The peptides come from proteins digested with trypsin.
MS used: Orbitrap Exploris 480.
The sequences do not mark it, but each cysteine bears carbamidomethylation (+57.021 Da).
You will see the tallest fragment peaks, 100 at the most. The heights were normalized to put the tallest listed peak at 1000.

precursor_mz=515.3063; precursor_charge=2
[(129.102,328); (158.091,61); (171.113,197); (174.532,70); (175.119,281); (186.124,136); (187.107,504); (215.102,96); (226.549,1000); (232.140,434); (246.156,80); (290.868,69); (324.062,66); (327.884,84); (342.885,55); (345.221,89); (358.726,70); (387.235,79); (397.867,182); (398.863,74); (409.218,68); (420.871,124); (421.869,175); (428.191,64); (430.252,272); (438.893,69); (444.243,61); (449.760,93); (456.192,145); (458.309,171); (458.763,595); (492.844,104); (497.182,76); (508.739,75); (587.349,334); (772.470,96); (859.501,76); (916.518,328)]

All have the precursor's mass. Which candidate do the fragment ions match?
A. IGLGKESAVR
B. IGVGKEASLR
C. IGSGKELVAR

Answer C: IGSGKELVAR. For the b and y ions, the match counts are 7 for A, 6 for B and 11 for C.

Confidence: almost certain, 99%
Fragment matches: y(9)^2+ (458.763), y(5) (587.349), y(9) (916.518), y(1) (175.119), y(8)^2+ (430.252), b(2) (171.113), y(4) (458.309), y(7) (772.470), y(9)-H2O^2+ (449.760), y(3) (345.221), y(2) (246.156), y(8) (859.501), y(1)-NH3 (158.091)